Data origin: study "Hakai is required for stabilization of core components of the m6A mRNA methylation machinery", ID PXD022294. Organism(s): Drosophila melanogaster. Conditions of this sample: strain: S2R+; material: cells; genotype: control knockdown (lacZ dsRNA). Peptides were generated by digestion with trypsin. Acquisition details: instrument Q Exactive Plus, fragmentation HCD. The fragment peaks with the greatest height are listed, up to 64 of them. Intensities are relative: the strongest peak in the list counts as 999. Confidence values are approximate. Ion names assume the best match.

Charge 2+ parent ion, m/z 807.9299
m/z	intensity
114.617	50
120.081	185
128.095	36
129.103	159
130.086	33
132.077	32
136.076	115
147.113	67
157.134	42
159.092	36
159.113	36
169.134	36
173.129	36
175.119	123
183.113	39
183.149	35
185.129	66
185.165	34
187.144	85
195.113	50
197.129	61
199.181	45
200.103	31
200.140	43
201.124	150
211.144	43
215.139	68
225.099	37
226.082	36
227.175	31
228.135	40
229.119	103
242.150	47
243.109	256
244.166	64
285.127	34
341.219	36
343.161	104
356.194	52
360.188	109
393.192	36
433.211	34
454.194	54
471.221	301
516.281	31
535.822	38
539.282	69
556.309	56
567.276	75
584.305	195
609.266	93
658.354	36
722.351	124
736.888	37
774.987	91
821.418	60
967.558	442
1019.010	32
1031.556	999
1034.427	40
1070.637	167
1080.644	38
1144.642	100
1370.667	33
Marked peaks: y1 (175.119); internal LP-28 (183.149); internal LN-28 (200.140); a2 (201.124); internal LP (211.144); internal LN (228.135); b2 (229.119); internal QL (242.150); internal NQ (243.109); b3 (343.161); internal LNQ (356.194); y3 (393.192); b4-17 (454.194); b4 (471.221); y9(2+) (516.281); a5 (556.309); b5-17 (567.276); b5 (584.305); y5 (609.266); y6-64 (658.354); y6 (722.351); y7 (821.418); y9-64 (967.558); y9 (1031.556); y10-64 (1080.644); y10 (1144.642)
Sequence: DLNQLPLVLSEAM[Oxidation]R (confident)
Monoisotopic mass: 1613.8447 Da | Backbone bonds with an ion: 9 of 13 | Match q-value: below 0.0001